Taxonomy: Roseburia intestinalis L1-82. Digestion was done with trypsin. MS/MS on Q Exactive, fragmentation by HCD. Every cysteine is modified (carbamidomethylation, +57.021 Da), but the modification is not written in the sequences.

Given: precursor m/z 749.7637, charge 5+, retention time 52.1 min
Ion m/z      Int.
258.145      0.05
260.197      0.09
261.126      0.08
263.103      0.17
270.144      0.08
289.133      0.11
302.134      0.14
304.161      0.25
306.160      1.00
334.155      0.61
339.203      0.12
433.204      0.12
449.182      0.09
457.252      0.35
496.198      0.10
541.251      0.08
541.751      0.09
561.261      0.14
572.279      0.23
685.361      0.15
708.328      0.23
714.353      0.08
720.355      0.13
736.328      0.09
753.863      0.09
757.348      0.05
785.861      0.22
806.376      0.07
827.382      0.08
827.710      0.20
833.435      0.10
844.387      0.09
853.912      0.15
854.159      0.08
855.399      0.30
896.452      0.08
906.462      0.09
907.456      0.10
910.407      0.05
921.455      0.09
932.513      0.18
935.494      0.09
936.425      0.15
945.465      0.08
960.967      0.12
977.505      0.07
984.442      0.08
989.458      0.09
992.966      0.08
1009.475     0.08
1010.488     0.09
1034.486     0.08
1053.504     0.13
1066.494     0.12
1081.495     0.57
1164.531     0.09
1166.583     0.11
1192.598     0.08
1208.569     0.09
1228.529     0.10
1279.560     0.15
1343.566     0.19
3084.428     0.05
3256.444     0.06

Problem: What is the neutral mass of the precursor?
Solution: With 1.00728 as the proton mass, (m/z − 1.00728) × 5 = 3743.782 Da.

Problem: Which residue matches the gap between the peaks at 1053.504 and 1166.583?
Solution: The two peaks differ by 113.079; this matches leucine or isoleucine (L/I), residue mass 113.084.

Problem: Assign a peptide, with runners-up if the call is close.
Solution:
  FWFDLTKDIVPNHM[+15.9949]ISVDVKDM[+15.9949]PEFFQEER: 99%

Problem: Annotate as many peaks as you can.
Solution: 306.160 (a2); 334.155 (b2); 1081.495 (y8); 855.399 (y6); 304.161 (y2); 708.328 (y5); 785.861 (y12 2+); 827.710 (y20 3+ isotope); 1343.566 (y10); 263.103 (internal FD); 936.425 (y15 2+); 1279.560 (y10-CH4SO); 302.134 (internal SVD); 561.261 (y4); 1053.504 (b8); 1066.494 (y17 2+); 433.204 (y3); 960.967 (y16-CH4SO 2+); 1166.583 (b9); 496.198 (internal PNHM[+15.9949]); 1228.529 (y9); 921.455 (b7-NH3); 736.328 (y11 2+); 753.863 (y12-CH4SO 2+); 449.182 (internal WFD); 1164.531 (y9-CH4SO); 541.751 (y8 2+ isotope); 1034.486 (y17-CH4SO 2+); 1192.598 (b20-H2O 2+); 984.442 (y7); 261.126 (internal M[+15.9949]I); 541.251 (y8 2+); 992.966 (y16 2+); 827.382 (y20 3+)

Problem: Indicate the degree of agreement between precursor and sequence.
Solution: Computed m/z 749.7601, giving +4.8 ppm error.

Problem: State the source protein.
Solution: Phosphoribosylaminoimidazole-succinocarboxamide synthase (purC, C7GDM8), residues 68 to 97.

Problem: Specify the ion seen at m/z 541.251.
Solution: That's y8 2+ at m/z 541.251, in other words the last 8 residues (PEFFQEER), charge 2+.

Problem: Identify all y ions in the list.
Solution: y2, y3, y4, y5, y6, y7, y8, y9, y10, y11, y12, y15, y16, y17 and y20.